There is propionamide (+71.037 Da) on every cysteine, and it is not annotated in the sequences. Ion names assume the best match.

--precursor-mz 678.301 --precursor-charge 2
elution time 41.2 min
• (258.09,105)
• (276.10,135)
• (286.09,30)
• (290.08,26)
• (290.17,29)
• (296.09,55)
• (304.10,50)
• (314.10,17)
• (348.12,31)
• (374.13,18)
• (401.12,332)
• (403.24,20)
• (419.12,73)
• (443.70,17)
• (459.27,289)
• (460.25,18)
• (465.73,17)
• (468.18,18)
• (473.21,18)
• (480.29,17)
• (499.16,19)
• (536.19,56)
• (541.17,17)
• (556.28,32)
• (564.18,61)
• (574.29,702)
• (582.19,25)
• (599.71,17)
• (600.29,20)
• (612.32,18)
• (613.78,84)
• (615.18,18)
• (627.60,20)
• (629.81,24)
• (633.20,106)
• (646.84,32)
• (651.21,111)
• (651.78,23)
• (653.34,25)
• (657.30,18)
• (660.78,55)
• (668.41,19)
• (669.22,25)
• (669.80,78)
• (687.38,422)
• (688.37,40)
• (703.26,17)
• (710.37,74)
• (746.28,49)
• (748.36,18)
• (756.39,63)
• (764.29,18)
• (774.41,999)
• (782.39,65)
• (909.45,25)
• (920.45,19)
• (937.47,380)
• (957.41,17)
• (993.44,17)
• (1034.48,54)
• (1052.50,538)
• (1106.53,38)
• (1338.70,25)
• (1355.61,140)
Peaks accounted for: 459.27 y4; 574.29 y5; 687.38 y6; 774.41 y7; 937.47 y8; 1052.50 y9; 613.78 y10 2+; 304.10 b2; 419.12 b3; 582.19 b4; 669.22 b5; 556.28 y5-H2O; 756.39 y7-H2O; 920.45 y8-NH3; 1034.48 y9-H2O; 286.09 b2-H2O; 401.12 b3-H2O; 564.18 b4-H2O; 651.21 b5-H2O; 764.29 b6-H2O; 276.10 a2; 290.08 internal CD
Candidates:
1. ECDYSIDGINR [0.99]
Monoisotopic mass: 1354.5823 Da | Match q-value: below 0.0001 | Protein: Talin-2 (TLN2, Q9Y4G6) | Residues: 1662-1672 | Protein's organism: Homo sapiens | Precursor neutral mass: 1354.587 Da

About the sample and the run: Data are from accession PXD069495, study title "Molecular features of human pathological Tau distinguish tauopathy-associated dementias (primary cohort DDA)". Species of origin: Homo sapiens. Experimental condition: material: cerebral cortex; clinical group: chronic traumatic encephalopathy; extract: sarkosyl-insoluble fraction. The sample was digested using trypsin. What were the spectra measured on? timsTOF Pro.